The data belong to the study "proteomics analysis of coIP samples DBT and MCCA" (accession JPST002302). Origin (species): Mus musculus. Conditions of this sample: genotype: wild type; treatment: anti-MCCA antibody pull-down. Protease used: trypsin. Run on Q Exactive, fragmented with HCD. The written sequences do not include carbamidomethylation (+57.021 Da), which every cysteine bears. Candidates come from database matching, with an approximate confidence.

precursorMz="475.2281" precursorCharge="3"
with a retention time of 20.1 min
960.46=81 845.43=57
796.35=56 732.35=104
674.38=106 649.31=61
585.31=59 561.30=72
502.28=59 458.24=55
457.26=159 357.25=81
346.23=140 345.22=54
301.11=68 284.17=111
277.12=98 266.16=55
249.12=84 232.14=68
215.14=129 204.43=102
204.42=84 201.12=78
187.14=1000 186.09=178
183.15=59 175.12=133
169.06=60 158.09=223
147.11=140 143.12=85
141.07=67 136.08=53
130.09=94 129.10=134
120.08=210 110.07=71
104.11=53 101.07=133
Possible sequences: {"TLNADLM[+15.9949]M[+15.9949]FAHK": "near certain, 99%"}
Modified residues: oxidation on M7 and oxidation on M8
Monoisotopic mass: 1422.6636 Da
Matched intensity: 61%
Taxon: Mus musculus
Precursor neutral mass: 1422.662 Da
Ion assignments:
147.11  y1 +K
284.17  y2 +H
502.28  y4 +FA
649.31  y5 +M[+15.9949]
796.35  y6 +M[+15.9949]
215.14  b2 +TL
129.10  y1-H2O
130.09  y1-NH3
266.16  y2-H2O
585.31  y5-CH4SO
732.35  y6-CH4SO
845.43  y7-CH4SO
960.46  y8-CH4SO
187.14  a2
158.09  int(NA-CO)
186.09  int(NA)
301.11  int(NAD)
110.07  imm H
120.08  imm F